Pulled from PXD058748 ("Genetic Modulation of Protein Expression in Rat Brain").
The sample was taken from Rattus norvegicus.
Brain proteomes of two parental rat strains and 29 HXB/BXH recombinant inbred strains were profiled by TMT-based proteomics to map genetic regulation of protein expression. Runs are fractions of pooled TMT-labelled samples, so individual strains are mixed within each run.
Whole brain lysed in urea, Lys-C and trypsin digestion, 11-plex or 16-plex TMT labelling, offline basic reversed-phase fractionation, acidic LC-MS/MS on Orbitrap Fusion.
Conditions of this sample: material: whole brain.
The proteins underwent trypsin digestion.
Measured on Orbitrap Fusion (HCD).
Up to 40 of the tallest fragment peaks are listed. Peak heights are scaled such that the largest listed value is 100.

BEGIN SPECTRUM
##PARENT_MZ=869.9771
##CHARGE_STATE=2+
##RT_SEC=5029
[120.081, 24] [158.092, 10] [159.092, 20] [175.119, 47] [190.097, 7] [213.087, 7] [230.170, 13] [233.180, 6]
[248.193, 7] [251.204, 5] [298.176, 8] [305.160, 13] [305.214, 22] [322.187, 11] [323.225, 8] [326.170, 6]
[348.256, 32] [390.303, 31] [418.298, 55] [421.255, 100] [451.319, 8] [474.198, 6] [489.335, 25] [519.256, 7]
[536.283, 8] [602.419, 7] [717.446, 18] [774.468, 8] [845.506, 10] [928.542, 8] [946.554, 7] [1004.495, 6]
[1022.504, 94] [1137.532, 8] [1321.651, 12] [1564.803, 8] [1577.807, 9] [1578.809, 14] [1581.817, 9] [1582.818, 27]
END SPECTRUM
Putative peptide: (tmtpro)-LALDGATWADVFR
Certainty: 99%
Molecular formula: C74[13C]7H124N18[15N]2O22 | Monoisotopic mass: 1737.9375 Da | Precursor mass error: +1.3 ppm | Matched intensity: 76% | Backbone bonds with an ion: 11 of 12 | Precursor neutral mass: 1737.940 Da
Assignments:
m/z 175.119: y1
m/z 322.187: y2
m/z 421.255: y3
m/z 536.283: y4
m/z 1022.504: y9
m/z 1137.532: y10
m/z 1321.651: y12
m/z 418.298: b1
m/z 489.335: b2
m/z 602.419: b3
m/z 717.446: b4
m/z 774.468: b5
m/z 845.506: b6
m/z 946.554: b7
m/z 158.092: y1-17
m/z 305.160: y2-17
m/z 519.256: y4-17
m/z 1004.495: y9-18
m/z 928.542: b7-18
m/z 390.303: a1
m/z 474.198: int. TWAD
m/z 120.081: imm(F)
m/z 159.092: imm(W)
m/z 305.214: whole tag